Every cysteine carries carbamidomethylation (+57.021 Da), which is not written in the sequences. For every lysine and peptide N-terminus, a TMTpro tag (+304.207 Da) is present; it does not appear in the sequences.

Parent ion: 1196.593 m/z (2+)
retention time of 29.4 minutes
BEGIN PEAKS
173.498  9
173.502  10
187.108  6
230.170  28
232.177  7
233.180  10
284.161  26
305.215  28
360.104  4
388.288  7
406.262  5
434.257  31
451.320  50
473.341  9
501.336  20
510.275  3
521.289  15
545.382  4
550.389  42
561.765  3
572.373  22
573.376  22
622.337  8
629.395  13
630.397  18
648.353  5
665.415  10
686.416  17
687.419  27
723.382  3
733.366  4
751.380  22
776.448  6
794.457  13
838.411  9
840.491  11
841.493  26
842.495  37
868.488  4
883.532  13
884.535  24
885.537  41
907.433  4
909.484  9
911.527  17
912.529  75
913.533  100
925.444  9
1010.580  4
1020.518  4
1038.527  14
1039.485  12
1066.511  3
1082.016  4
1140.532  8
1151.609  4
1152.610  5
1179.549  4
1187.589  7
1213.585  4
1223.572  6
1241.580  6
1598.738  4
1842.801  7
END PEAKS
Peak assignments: tag ion 305.215; internal DED 360.104; a_1 406.262; b_1 434.257; y_1 451.320; b_2 521.289; y_2 550.389; b_3 622.337; y_3 665.415; a_4 723.382; b_4-H2O 733.366; b_4 751.380; y_4-H2O 776.448; y_4 794.457; b_5 838.411; b_6-H2O 907.433; y_5 909.484; b_6 925.444; y_6-H2O 1020.518; y_6 1038.527; b_7 1039.485; b_8 1140.532; y_7 1151.609; y_7 13C 1152.610; prec-H2O++ 1187.589; a_9 1213.585; b_9-H2O 1223.572; b_9 1241.580; b_12 1598.738; b_14 1842.801
Best candidate: ESTESSNTTIEDEDVK (prob. 99%)
PTMs: only the fixed ones
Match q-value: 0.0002
Protein's organism: Rattus norvegicus
Precursor neutral mass: 2391.171 Da

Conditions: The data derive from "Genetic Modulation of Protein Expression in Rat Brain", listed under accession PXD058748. Taxon: Rattus norvegicus. The protease here was trypsin. Spectra from Orbitrap Fusion, fragmentation method HCD.